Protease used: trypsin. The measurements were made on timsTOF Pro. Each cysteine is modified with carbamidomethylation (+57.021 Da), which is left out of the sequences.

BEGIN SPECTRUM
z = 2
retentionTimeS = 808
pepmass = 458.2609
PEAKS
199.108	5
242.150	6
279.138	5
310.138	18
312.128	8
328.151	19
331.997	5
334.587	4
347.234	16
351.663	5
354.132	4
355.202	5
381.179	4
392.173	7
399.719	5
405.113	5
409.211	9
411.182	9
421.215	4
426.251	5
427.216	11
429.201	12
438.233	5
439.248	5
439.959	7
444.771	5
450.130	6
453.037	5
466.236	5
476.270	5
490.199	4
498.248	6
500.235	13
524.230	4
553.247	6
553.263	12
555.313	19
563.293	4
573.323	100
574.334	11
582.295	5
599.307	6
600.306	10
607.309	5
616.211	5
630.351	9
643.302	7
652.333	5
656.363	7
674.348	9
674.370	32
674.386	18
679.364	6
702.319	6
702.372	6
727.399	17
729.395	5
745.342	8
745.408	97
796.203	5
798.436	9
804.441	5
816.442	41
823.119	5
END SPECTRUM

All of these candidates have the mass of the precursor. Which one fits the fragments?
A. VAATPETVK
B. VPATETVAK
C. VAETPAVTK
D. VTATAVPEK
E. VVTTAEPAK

(A)

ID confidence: 99%
Identified fragments:
y3 +TVK: 347.234
y4 +E: 476.270
y5 +P: 573.323
y6 +T: 674.370
y7 +A: 745.408
y8 +A: 816.442
b3 +VAA: 242.150
y5-H2O: 555.313
y6-H2O: 656.363
y7-H2O: 727.399
y8-H2O: 798.436
y8-H2O^2+: 399.719
b7-H2O: 652.333
int. TP: 199.108
int. TPE-H2O: 310.138
int. TPE: 328.151
int. PETV: 427.216